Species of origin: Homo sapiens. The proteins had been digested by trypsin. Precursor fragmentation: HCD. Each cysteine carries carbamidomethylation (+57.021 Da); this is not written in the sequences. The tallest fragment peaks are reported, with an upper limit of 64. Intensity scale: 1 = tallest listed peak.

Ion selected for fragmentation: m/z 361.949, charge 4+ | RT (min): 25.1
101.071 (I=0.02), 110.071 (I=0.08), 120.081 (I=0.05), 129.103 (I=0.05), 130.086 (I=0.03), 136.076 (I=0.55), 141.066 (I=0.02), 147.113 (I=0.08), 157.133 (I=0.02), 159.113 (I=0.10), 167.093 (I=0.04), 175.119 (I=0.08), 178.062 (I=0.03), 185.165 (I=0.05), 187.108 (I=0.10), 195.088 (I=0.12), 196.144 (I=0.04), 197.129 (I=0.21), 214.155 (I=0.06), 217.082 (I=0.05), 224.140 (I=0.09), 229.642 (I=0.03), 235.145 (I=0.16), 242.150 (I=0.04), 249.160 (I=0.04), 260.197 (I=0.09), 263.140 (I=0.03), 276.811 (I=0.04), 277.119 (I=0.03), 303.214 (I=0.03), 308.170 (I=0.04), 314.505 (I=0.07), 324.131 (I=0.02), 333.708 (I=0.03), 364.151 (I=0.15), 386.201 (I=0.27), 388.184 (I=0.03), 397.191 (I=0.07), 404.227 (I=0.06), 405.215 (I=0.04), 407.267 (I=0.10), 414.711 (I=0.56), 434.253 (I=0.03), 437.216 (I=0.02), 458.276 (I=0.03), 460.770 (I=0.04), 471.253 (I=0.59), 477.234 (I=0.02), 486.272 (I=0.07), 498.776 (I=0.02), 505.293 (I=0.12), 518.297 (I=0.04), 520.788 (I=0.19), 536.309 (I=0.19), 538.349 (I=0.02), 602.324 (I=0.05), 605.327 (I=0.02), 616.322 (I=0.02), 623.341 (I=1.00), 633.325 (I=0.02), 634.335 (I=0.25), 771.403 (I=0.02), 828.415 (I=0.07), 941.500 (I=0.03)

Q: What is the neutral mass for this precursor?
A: From (m/z − 1.00728) × 4 we get 1443.767 Da.

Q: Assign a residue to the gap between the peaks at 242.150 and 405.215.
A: The separation is 163.065, consistent with tyrosine (Y) at residue mass 163.063.

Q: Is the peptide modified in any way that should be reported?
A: None to report.

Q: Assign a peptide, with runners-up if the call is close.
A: QLYVLGHEAMKR
Confidence: 0.99
Runners-up: none in contention

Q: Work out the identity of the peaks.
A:
101.071,a1
110.071,imm(H)
136.076,imm(Y)
167.093,int GH-28
175.119,y1
195.088,int GH
214.155,a2
224.140,b2-18
235.145,int YV-28
242.150,b2
263.140,int YV
276.811,y7^3
303.214,y2
308.170,int LGH
314.505,y8^3
324.131,int GHE
386.201,y6^2
388.184,b3-17
405.215,b3
414.711,y7^2
434.253,y3
437.216,int LGHE
471.253,y8^2
486.272,b4-18
505.293,y4
520.788,y9^2
602.324,y10^2
616.322,y5-18
634.335,y5
828.415,y7
941.500,y8

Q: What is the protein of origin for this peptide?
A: Ubiquitin-like modifier-activating enzyme 1 (UBA1, P22314), residues 58 to 69.

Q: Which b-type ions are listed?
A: b2 and b3.